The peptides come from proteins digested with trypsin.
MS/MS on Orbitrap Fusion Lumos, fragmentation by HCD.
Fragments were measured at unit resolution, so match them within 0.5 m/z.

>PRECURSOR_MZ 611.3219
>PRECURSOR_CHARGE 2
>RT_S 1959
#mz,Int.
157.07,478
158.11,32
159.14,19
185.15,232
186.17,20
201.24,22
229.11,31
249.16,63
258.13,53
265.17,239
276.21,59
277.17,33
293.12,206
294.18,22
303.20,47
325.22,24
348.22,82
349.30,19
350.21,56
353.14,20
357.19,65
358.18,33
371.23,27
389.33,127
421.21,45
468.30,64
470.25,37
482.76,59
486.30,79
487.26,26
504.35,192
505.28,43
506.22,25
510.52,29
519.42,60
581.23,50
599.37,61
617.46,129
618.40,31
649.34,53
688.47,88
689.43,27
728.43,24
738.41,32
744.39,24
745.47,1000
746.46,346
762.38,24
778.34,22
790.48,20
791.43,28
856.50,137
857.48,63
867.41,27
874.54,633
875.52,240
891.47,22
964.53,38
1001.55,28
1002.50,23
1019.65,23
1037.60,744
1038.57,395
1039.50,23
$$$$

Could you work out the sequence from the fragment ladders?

The precursor at m/z 611.3219, charge 2+, has a neutral mass of 1220.629 Da.

The y series goes from the C-terminus, and its starting value is water plus a proton (19.018):
y2 276.21: +257.19 = possibly A + W, or E + K/Q, or R + T
y3 389.33: +113.12 = L/I
y4 504.35: +115.02 = D
y5 617.46: +113.11 = L/I
y6 688.47: +71.01 = A
y7 745.47: +57.00 = G
y8 874.54: +129.07 = E
y9 1037.60: +163.06 = Y
MH+ exceeds the last y ion by 184.04, corresponding to possibly A + L/I, or P + S

b series, N-terminal residue first, counted from a proton (1.007):
b2 185.15: +184.14 = possibly A + L/I, or P + S
b3 348.22: +163.07 = Y

Sequence with mass gaps: [184.14 Da]YEGALDL[257.19 Da]. I and L are not distinguished.

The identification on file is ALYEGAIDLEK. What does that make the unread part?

Gap 184.14 -> AL (184.121)
Gap 257.19 -> EK (257.138)
Peptide mass: 1220.629 Da (calculated).

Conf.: 0.99
Labelled peaks:
745.47,y7
1037.60,y9
874.54,y8
157.07,a2
1038.57,y9 isotope
746.46,y7 isotope
875.52,y8 isotope
185.15,b2
504.35,y4
856.50,y8-H2O
617.46,y5
389.33,y3
688.47,y6
348.22,b3
486.30,y4-H2O
599.37,y5-H2O
519.42,y9 2+
276.21,y2
258.13,y2-H2O
505.28,y4 isotope
618.40,y5 isotope
689.43,y6 isotope
371.23,y3-H2O
728.43,y7-NH3
1019.65,y9-H2O